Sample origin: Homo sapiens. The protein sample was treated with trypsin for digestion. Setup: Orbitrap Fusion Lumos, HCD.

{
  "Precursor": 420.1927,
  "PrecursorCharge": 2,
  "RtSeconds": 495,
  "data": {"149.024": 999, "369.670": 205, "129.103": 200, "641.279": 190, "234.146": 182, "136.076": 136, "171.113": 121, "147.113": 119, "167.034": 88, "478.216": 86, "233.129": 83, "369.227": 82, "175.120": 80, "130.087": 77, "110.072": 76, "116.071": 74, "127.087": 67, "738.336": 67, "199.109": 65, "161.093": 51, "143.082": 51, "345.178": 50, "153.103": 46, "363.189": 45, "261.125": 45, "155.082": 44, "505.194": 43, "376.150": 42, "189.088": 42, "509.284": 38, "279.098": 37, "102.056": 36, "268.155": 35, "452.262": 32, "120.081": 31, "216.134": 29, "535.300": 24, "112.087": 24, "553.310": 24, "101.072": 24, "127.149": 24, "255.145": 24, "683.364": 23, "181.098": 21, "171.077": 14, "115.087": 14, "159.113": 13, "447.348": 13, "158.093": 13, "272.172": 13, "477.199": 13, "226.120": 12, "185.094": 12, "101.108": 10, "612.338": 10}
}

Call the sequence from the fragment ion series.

Converting the precursor at m/z 420.1927 (2+) to neutral mass gives 838.371 Da.

We read the y series from the C-terminus, starting from water plus a proton (19.018):
y1 147.113: +128.095 = K
y2 234.146: +87.033 = S
y3 363.189: +129.043 = E
y4 478.216: +115.027 = D
y5 641.279: +163.063 = Y
y6 738.336: +97.057 = P
From the last y ion up to MH+: 101.04 = T

b ions read from the N-terminal end; the starting point is a proton (1.007):
b2 199.109: +198.102 = possibly P + T
b4 477.199: +278.090 = possibly D + Y, or F + M, or M + M(+15.99)
From the end of the b ladder to the whole peptide (MH+, less water): 344.17 = residues not identified by this step

The assignment is TPYDESK, and calculation gives its mass as 838.371 Da.

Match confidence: almost certain, 99%
Labelled peaks: 101.108 -> imm(K), 102.056 -> imm(E), 129.103 -> y1-H2O, 130.087 -> y1-NH3, 136.076 -> imm(Y), 147.113 -> y1, 171.113 -> a2, 181.098 -> b2-H2O, 199.109 -> b2, 216.134 -> y2-H2O, 234.146 -> y2, 345.178 -> y3-H2O, 363.189 -> y3, 369.670 -> y6++, 376.150 -> int. PYD, 477.199 -> b4, 478.216 -> y4, 505.194 -> int. PYDE, 641.279 -> y5, 738.336 -> y6